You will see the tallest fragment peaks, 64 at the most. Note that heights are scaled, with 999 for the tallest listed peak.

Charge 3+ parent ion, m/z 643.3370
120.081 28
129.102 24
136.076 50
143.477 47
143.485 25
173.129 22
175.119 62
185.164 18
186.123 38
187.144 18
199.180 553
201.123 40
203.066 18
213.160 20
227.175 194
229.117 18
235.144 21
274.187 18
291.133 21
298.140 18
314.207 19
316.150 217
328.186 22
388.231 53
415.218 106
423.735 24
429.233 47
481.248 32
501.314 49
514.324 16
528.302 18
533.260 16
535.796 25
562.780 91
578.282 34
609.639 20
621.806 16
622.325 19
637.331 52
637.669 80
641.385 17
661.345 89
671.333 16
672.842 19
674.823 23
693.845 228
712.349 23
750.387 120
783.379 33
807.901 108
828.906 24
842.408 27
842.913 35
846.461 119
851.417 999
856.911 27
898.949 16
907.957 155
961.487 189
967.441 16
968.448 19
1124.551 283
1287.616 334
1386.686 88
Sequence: LLSDIVYYDK(cam)C(cam)LNVR
Match confidence: probable
Mods: carbamidomethylation on K10 and carbamidomethylation on C11 | Precursor error: +1.0 ppm | Intensity explained: 89% | Bonds covered: 14 of 14 | Protein match: Condensin complex subunit capg-1 (capg-1, G5EFJ4) | Observed mass: 1926.989 Da | Residues whose order the peaks leave open: none
Identified fragments:
136.076  Imm-Y
173.129  int LS-CO
175.119  y1
185.164  int IV-CO
199.180  a2
201.123  int LS
203.066  int SD
213.160  int IV
227.175  b2
229.117  int DI
274.187  y2
298.140  int LSD-H2O
314.207  b3
316.150  int LSD
328.186  int DIV
388.231  y3
415.218  y6-NH3++
423.735  y6++
429.233  b4
481.248  y7++
501.314  y4
562.780  y8++
637.331  p-H2O+++
637.669  p-H2O+++ isotope
641.385  b6
661.345  y5
693.845  y10++
750.387  y11++
807.901  y12++
842.408  y13-H2O++
842.913  y13-H2O++ isotope
846.461  y6
851.417  y13++
898.949  y14-H2O++
907.957  y14++
961.487  y7
1124.551  y8
1287.616  y9
1386.686  y10

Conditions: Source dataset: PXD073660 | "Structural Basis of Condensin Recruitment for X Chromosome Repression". Organism(s): Caenorhabditis elegans. Experimental condition: treatment: BS3 cross-linking; dose: 0.5 mM BS3; extract: in-gel trypsin digest of cross-linked bands. The protein sample was treated with trypsin for digestion. The experiment used Orbitrap Ascend as its mass spectrometer.